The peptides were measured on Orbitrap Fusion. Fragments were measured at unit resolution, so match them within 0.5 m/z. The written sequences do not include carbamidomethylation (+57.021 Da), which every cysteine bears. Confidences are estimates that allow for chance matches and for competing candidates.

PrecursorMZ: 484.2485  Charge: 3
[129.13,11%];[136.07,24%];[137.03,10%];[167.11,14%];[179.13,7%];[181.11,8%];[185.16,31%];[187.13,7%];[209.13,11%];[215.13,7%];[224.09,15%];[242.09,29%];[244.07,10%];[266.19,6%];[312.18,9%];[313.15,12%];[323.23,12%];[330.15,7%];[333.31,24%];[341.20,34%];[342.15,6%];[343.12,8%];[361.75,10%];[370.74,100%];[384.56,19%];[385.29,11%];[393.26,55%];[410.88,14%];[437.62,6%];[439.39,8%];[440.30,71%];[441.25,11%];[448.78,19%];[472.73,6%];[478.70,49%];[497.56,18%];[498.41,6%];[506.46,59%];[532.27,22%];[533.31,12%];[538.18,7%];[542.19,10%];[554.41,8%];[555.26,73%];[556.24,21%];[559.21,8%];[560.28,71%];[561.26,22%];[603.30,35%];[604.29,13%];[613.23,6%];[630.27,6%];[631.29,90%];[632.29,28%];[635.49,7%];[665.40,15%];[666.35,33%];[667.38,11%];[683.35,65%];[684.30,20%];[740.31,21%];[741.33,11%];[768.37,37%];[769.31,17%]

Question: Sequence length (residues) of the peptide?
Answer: The peptide is 12 residues long.

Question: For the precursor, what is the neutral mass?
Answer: Neutral mass: 1449.724 Da; formula: (m/z − 1.00728) × 3.

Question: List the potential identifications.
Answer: YR[Label:13C(6)15N(4)]TEAHQDVVGR[Label:13C(6)15N(4)], 99%

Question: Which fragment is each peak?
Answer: 136.07 imm Y, 167.11 y(1)-H2O, 185.16 y(1), 224.09 y(2)-H2O, 242.09 y(2), 312.18 b(2)-H2O, 313.15 b(2)-NH3, 323.23 y(3)-H2O, 330.15 b(2), 341.20 y(3), 384.56 b(6)++, 410.88 y(7)++, 440.30 y(4), 441.25 y(4) M+1, 448.78 b(7)++, 506.46 b(8)++, 532.27 a(4), 538.18 y(5)-NH3, 555.26 y(5), 556.24 y(5) M+1, 560.28 b(4), 613.23 b(5)-H2O, 631.29 b(5), 632.29 b(5) M+1, 635.49 y(11)-H2O++, 683.35 y(6), 684.30 y(6) M+1, 768.37 b(6), 769.31 b(6) M+1